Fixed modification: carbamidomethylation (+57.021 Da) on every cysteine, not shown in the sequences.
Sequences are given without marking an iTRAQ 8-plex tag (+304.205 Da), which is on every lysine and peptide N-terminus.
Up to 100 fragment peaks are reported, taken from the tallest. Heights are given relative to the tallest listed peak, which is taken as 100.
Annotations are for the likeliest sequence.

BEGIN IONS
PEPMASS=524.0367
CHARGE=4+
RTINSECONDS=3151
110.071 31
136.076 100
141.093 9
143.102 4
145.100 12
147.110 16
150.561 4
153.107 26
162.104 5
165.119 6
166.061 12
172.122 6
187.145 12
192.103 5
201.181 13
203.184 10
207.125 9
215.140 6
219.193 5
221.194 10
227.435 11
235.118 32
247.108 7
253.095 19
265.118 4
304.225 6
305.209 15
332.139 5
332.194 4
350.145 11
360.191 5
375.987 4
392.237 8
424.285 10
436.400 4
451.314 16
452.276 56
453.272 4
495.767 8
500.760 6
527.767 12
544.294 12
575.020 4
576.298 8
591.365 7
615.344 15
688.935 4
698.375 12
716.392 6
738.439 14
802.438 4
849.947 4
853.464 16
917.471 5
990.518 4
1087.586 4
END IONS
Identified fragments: 451.314 [y1], 802.438 [y4], 917.471 [y5], 527.767 [y6^2+], 576.298 [y7^2+], 452.276 [b1], 615.344 [b2], 716.392 [b3], 738.439 [y4-64], 495.767 [y6-64^2+], 1087.586 [y7-64], 544.294 [y7-64^2+], 698.375 [b3-18], 424.285 [a1], 187.145 [internal-TL-28], 207.125 [internal-PH-28], 215.140 [internal-TL], 235.118 [internal-PH], 247.108 [internal-YT-18], 253.095 [internal-HD], 265.118 [internal-YT], 350.145 [internal-PHD], 110.071 [imm. H], 136.076 [imm. Y]
Potential peptides:
* FYTLIPHDFGM[+15.9949]K (0.99)
Molecular formula: C85[13C]14H149N21[15N]2O24S; Theoretical neutral mass: 2092.1277 Da; Precursor mass error: -4.8 ppm; Bond coverage: 8 of 11; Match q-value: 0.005; Precursor neutral mass: 2092.118 Da; Order taken from the database: F9-M11

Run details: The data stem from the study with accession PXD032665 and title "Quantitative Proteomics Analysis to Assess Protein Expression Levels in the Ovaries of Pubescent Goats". Sample species: Capra hircus. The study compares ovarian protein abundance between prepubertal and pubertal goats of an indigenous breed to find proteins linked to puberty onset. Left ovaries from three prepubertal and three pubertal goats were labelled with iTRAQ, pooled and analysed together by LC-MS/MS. The protease here was trypsin. Instrument used: Q Exactive HF.